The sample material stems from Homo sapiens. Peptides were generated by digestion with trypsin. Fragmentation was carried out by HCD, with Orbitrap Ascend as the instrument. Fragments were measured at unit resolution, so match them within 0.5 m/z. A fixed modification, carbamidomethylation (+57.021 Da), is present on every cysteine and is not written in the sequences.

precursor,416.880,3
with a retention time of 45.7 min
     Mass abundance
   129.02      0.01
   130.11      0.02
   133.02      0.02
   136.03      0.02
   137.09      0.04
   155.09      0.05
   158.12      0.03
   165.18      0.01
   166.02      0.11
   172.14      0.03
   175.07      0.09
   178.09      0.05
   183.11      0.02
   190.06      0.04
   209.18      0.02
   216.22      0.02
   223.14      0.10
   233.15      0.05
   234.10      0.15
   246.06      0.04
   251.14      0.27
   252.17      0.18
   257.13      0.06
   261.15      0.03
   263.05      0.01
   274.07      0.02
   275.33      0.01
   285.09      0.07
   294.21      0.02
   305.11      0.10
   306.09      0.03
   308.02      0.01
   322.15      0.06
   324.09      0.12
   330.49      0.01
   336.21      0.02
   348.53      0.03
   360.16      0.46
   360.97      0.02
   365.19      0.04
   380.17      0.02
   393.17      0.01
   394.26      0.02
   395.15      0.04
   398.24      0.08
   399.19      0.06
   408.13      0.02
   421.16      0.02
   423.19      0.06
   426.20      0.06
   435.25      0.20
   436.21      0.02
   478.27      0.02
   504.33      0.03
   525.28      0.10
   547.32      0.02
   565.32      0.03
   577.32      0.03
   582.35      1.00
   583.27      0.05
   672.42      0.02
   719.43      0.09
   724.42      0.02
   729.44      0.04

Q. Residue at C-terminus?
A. Lysine (K)

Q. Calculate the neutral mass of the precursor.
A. A neutral mass of 1247.618 Da follows from (m/z − 1.00728) × 3.

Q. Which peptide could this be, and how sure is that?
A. GEHVPGFCLPK[Label:13C(6)15N(2)] (99%)

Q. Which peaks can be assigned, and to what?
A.
- 137.09: y1-H2O
- 155.09: y1
- 234.10: y2-H2O
- 252.17: y2
- 324.09: b3
- 423.19: b4
- 525.28: y4
- 577.32: b6
- 724.42: b7
- 729.44: y6

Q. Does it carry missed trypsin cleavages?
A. Zero missed sites.

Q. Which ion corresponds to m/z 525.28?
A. The annotation at m/z 525.28 is y4, which stands for the last 4 residues (CLPK), charge 1+.